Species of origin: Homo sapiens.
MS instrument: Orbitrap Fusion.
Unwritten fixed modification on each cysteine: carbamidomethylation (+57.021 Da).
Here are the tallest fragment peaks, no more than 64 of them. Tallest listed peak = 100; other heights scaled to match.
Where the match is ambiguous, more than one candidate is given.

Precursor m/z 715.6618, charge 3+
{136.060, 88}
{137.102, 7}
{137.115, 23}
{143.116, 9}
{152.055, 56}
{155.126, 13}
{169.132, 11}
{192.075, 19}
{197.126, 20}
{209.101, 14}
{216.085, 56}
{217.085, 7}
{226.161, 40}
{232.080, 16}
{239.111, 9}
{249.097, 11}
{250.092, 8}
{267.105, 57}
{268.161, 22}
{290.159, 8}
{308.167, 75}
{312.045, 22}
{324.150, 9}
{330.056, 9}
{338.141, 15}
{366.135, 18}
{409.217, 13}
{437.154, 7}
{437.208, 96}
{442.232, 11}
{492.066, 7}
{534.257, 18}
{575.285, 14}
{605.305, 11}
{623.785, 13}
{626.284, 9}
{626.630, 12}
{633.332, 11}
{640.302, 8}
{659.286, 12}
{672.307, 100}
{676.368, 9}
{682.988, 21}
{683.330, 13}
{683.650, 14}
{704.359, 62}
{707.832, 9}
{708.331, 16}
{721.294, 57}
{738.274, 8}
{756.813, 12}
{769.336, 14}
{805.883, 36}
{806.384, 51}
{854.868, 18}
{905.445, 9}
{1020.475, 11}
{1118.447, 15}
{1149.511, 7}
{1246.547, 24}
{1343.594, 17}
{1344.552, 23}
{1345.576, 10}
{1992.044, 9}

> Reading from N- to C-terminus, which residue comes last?
Lysine, symbol K.

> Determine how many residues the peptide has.
Residue count: 19.

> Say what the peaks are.
155.126	y1 +K(+8.01)
226.161	y2 +A
442.232	y4 +SE
738.274	y6 +S(+79.97)E
1118.447	y9 +DK(+8.01)E
1344.552	y11 +PE
721.294	y12 2+ +P
756.813	y13 2+ +A
854.868	y15 2+ +PV
308.167	b3 +VAH
437.208	b4 +E
534.257	b5 +P
633.332	b6 +V
704.359	b7 +A
137.115	y1-H2O
640.302	y6-H3PO4
769.336	y7-H3PO4
905.445	y8-H3PO4
1020.475	y9-H3PO4
1149.511	y10-H3PO4
1246.547	y11-H3PO4
623.785	y11-H3PO4 2+
1343.594	y12-H3PO4
672.307	y12-H3PO4 2+
707.832	y13-H3PO4 2+
805.883	y15-H3PO4 2+
290.159	b3-H2O
143.116	a2
409.217	a4
676.368	a7
682.988	p-H3PO4 3+
169.132	int. PV-CO
197.126	int. PV
209.101	int. AH
239.111	int. HE-CO
249.097	int. HE-H2O
267.105	int. HE
268.161	int. PVA
324.150	int. PPE
338.141	int. AHE
575.285	int. PPEDK(+8.01)
683.330	p-H3PO4 3+ isotope
708.331	y13-H3PO4 2+ isotope
806.384	y15-H3PO4 2+ isotope
1345.576	y11 isotope

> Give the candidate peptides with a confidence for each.
VAHEPVAPPEDK(+8.01)ES(+79.97)ESEAK(+8.01) [probable] / VAHEPVAPPEDK(+8.01)ESES(+79.97)EAK(+8.01) [outside chance]

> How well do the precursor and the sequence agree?
m/z calculated: 715.6621. Resulting error: -0.5 ppm.